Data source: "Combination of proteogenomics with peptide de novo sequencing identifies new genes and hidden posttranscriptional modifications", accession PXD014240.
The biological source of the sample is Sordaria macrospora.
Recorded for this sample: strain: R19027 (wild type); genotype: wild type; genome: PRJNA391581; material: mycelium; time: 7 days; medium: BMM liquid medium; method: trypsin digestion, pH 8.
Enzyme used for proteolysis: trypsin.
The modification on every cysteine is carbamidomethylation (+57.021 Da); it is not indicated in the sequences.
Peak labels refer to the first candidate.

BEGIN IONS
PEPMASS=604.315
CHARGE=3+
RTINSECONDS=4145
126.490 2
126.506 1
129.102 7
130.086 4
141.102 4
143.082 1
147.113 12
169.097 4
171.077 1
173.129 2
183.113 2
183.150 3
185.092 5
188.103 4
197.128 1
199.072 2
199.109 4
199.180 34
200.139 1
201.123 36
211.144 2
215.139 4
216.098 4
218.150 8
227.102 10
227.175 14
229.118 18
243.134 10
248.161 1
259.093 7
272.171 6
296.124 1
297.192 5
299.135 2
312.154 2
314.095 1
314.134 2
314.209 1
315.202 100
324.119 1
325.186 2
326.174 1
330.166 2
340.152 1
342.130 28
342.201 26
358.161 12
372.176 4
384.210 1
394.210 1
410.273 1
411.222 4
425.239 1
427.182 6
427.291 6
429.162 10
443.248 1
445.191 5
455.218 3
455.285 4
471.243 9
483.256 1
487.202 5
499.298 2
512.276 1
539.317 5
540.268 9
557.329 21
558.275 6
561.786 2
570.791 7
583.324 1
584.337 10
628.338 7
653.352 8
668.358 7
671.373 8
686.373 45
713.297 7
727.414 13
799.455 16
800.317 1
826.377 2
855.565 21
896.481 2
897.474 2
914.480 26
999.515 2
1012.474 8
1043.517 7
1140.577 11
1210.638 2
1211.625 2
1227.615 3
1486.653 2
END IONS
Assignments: 147.113 [y_1 +K]; 218.150 [y_2 +A]; 315.202 [y_3 +P]; 557.329 [y_5 +EI]; 686.373 [y_6 +E]; 799.455 [y_7 +L]; 914.480 [y_8 +D]; 1043.517 [y_9 +E]; 1140.577 [y_10 +P]; 570.791 [y_10 2+]; 1227.615 [y_11 +S]; 227.175 [b_2 +II]; 342.201 [b_3 +D]; 455.285 [b_4 +I]; 584.337 [b_5 +E]; 1012.474 [b_9]; 129.102 [y_1-H2O]; 130.086 [y_1-NH3]; 200.139 [y_2-H2O]; 201.123 [y_2-NH3]; 297.192 [y_3-H2O]; 410.273 [y_4-H2O]; 539.317 [y_5-H2O]; 668.358 [y_6-H2O]; 896.481 [y_8-H2O]; 561.786 [y_10-H2O 2+]; 653.352 [b_6-H2O]; 199.180 [a_2]; 314.209 [a_3]; 427.291 [a_4]; 141.102 [int. PA-CO]; 169.097 [int. PA]; 183.150 [int. IP-CO]; 185.092 [int. SP]; 199.109 [int. PE-CO]; 211.144 [int. IP]; 215.139 [int. IE-CO]; 227.102 [int. PE]; 229.118 [int. ID]; 243.134 [int. IE]; 259.093 [int. EE]; 296.124 [int. ESP-H2O]; 312.154 [int. IES-H2O]; 314.134 [int. ESP]; 324.119 [int. PED-H2O]; 330.166 [int. IES]; 340.152 [int. DIE-H2O]; 342.130 [int. PED]; 358.161 [int. DIE]; 372.176 [int. LEE]; 411.222 [int. EIPA]; 429.162 [int. SPED]; 445.191 [int. DIES]; 471.243 [int. IDIE]; 487.202 [int. EDLE]; 713.297 [int. PEDLEE]
Peptide candidates:
1. IIDIESPEDLEEIPAK: 99%
Matched intensity: 82% | Source protein: ADF-H domain-containing protein (SMACR_09273, A0A8S8ZI40) | Species: Sordaria macrospora | Observed mass: 1809.923 Da
Likely interfering peptide: NTTVLAPLNSAVENLPR (3+), giving 216.098 [b_2]; 272.171 [y_2]; 499.298 [y_4]; 628.338 [y_5]; 727.414 [y_6]; 999.515 [y_9]